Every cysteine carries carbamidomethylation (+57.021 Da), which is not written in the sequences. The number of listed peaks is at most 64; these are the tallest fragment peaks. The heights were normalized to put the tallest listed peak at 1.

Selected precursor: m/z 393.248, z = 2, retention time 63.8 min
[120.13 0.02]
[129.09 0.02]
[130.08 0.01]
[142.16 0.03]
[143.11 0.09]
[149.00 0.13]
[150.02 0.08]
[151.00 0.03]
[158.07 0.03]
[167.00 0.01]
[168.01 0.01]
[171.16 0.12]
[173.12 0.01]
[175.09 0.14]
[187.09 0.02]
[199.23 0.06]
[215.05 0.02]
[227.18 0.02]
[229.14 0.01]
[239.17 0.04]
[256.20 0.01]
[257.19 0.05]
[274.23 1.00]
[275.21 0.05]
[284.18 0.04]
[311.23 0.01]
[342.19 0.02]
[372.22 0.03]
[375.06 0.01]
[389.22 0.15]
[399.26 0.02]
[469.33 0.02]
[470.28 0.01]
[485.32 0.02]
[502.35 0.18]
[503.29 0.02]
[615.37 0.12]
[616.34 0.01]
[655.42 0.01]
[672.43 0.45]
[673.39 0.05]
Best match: LGLLDVR
Chance of being right: 0.85
Could also be: GLILVDR, probability 0.10
The fragments do not clearly separate these candidates.
PTMs: none
Chemical formula: C35H64N10O10
Theoretical neutral mass: 784.4807 Da
Intensity explained: 78%
Bonds covered: 6 of 6
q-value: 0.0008
Protein: Adenosine 5'-phosphosulfate reductase (cysH, A0ABU5LQ13)
Position in protein: 97-103
Residues whose order the peaks leave open: none
Fragment annotation for the leading candidate:
175.09: y1
274.23: y2
389.22: y3
502.35: y4
615.37: y5
672.43: y6
171.16: b2
284.18: b3
158.07: y1-NH3
257.19: y2-NH3
372.22: y3-NH3
143.11: a2
503.29: y4 13C
616.34: y5 13C
673.39: y6 13C

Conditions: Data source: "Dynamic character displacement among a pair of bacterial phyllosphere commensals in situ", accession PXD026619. The study's record names Rhizobium sp. Leaf68 and Sphingomonas sp. Leaf257. Cleaved with trypsin. Acquisition: HCD on Orbitrap Fusion. Fragment m/z values are accurate only to about 0.5.